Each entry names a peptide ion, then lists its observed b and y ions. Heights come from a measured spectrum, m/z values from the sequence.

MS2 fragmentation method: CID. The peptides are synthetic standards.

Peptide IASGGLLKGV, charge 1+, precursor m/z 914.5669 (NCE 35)
303.203	7	y3+
386.203	11	b5+
416.287	9	y4+
499.287	41	b6+
529.371	2	y5+
586.392	3	y6+
612.372	43	b7+
643.414	100	y7+
730.446	22	y8+
740.466	62	b8+
797.488	61	b9+
801.483	3	y9+

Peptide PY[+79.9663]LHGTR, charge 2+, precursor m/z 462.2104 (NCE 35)
175.119	12	y1+
276.167	5	y2+
292.169	3	y5++
296.120	3	b4++
324.631	1	b5++
333.188	32	y3+
341.090	31	b2+
375.155	8	b6++
413.684	15	y6++
454.174	100	b3+
470.247	25	y4+
583.331	40	y5+
591.233	20	b4+
648.254	4	b5+
749.302	6	b6+
826.361	9	y6+

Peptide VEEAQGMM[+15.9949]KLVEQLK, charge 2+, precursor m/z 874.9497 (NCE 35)
260.197	7	y2+
388.255	21	y3+
429.198	7	b4+
517.298	36	y4+
557.257	14	b5+
567.270	14	b10++
596.825	7	y10++
614.278	14	b6+
616.366	36	y5+
660.854	14	y11++
681.326	14	b12++
696.373	64	y12++
729.451	64	y6+
745.319	29	b7+
760.894	100	y13++
801.897	14	b14++
825.415	7	y14++
857.545	93	y7+
1004.581	29	y8+
1133.533	21	b10+
1135.621	14	y9+
1192.643	50	y10+
1232.601	36	b11+
1320.701	7	y11+
1361.644	21	b12+

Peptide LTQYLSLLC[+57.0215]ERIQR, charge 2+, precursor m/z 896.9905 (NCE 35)
303.178	8	y2+
343.198	15	b3+
416.262	62	y3+
506.261	28	b4+
544.306	13	y8++
572.363	85	y4+
587.822	15	y9++
619.345	10	b5+
644.364	21	y10++
689.363	15	b11++
701.405	15	y5+
706.377	10	b6+
725.895	38	y11++
789.925	38	y12++
809.935	5	b13++
819.461	31	b7+
840.448	38	y13++
861.436	23	y6+
932.545	21	b8+
974.520	21	y7+
1087.604	10	y8+
1092.576	3	b9+
1174.636	31	y9+
1221.618	8	b10+
1287.720	10	y10+
1377.719	33	b11+
1450.783	8	y11+
1490.804	18	b12+
1618.862	100	b13+

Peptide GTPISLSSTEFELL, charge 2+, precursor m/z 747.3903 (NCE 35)
245.186	7	y2+
256.129	2	b3+
369.213	22	b4+
374.229	3	y3+
456.245	6	b5+
521.297	13	y4+
569.329	59	b6+
650.340	13	y5+
656.361	17	b7+
838.419	25	y7+
844.441	9	b9+
925.451	100	y8+
973.484	39	b10+
1038.535	10	y9+
1120.552	9	b11+
1125.567	64	y10+
1249.595	30	b12+
1362.679	7	b13+

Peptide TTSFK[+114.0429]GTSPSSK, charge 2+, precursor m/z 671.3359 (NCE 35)
203.103	2	b2+
234.145	2	y2+
290.135	2	b3+
321.177	2	y3+
418.230	38	y4+
419.209	11	b7++
453.238	10	y8++
505.262	25	y5+
526.772	23	y9++
554.767	1	b10++
570.288	73	y10++
598.283	4	b11++
606.309	13	y6+
620.812	12	y11++
663.331	100	y7+
679.341	11	b5+
736.362	5	b6+
837.410	13	b7+
905.469	26	y8+
924.442	19	b8+
1021.495	1	b9+
1052.537	7	y9+
1108.527	3	b10+
1139.569	16	y10+
1195.559	2	b11+

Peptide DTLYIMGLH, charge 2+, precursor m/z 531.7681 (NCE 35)
156.077	11	y1+
217.082	13	b2+
229.115	8	y4++
269.161	8	y2+
285.657	6	y5++
326.182	31	y3+
330.166	17	b3+
367.189	8	y6++
423.731	25	y7++
457.223	62	y4+
474.255	20	y8++
493.229	67	b4+
570.307	88	y5+
606.313	46	b5+
733.370	100	y6+
737.354	27	b6+
794.375	5	b7+
846.454	37	y7+
907.459	15	b8+

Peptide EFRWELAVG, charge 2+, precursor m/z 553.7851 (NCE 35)
175.108	2	y2+
431.216	1	b6++
466.735	16	b7++
488.271	3	y5+
516.269	100	b8++
674.351	1	y6+
748.341	2	b5+
861.425	5	b6+
932.462	20	b7+

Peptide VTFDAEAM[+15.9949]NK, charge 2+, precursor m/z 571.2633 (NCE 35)
201.123	19	b2+
261.156	4	y2+
408.191	15	y3+
463.219	19	b4+
471.205	66	y8++
479.228	34	y4+
521.729	17	y9++
534.256	11	b5+
608.271	33	y5+
663.298	18	b6+
679.308	28	y6+
734.336	8	b7+
794.335	39	y7+
881.371	7	b8+
941.403	100	y8+
995.414	4	b9+
1042.451	7	y9+

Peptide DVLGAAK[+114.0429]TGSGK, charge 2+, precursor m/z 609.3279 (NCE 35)
204.134	2	y2+
215.103	12	b2+
291.166	3	y3+
328.187	6	b3+
348.188	9	y4+
381.709	1	y7++
385.208	7	b4+
417.227	4	y8++
445.738	12	y9++
449.235	25	y5+
456.245	12	b5+
502.280	100	y10++
527.282	8	b6+
551.814	16	y11++
691.373	23	y6+
762.410	38	y7+
769.420	10	b7+
833.448	15	y8+
870.468	5	b8+
890.469	53	y9+
927.489	3	b9+
1003.553	10	y10+
1014.521	4	b10+
1071.543	2	b11+

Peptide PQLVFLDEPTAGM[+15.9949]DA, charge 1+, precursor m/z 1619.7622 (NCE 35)
480.176	2	y5+
581.224	5	y6+
585.340	22	b5+
678.276	100	y7+
698.424	40	b6+
807.319	29	y8+
813.451	69	b7+
922.346	15	y9+
942.493	92	b8+
1035.430	28	y10+
1039.546	4	b9+
1140.594	24	b10+
1182.498	61	y11+
1211.631	87	b11+
1268.652	25	b12+
1281.567	13	y12+
1394.651	13	y13+
1415.688	24	b13+
1522.709	5	y14+
1530.714	89	b14+

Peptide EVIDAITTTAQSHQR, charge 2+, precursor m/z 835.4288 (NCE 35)
303.178	3	y2+
440.236	7	y3+
457.229	2	b4+
515.257	2	y9++
527.268	22	y4+
528.266	19	b5+
571.799	3	y10++
607.318	16	y11++
641.350	8	b6+
655.327	22	y5+
664.831	14	y12++
721.373	22	y13++
726.364	31	y6+
742.398	4	b7+
770.908	2	y14++
827.412	16	y7+
928.460	40	y8+
1015.531	1	b10+
1029.507	100	y9+
1142.591	25	y10+
1143.589	11	b11+
1213.628	10	y11+
1230.621	2	b12+
1328.655	9	y12+
1367.680	4	b13+
1441.739	2	y13+
1495.739	3	b14+

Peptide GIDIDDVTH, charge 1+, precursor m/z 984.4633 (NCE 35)
286.140	5	b3+
356.193	22	y3+
399.224	2	b4+
471.220	34	y4+
514.251	11	b5+
586.247	32	y5+
629.278	16	b6+
699.331	100	y6+
728.346	83	b7+
814.358	53	y7+
829.394	96	b8+
927.442	4	y8+

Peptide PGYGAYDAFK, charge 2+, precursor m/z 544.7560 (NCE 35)
155.081	5	b2+
294.181	9	y2+
318.145	27	b3+
357.676	3	y6++
365.218	45	y3+
375.166	9	b4+
386.187	2	y7++
446.203	19	b5+
467.719	19	y8++
480.245	13	y4+
609.267	6	b6+
643.309	42	y5+
714.346	27	y6+
724.294	49	b7+
771.367	100	y7+
795.331	5	b8+
934.430	77	y8+
942.399	11	b9+
991.452	58	y9+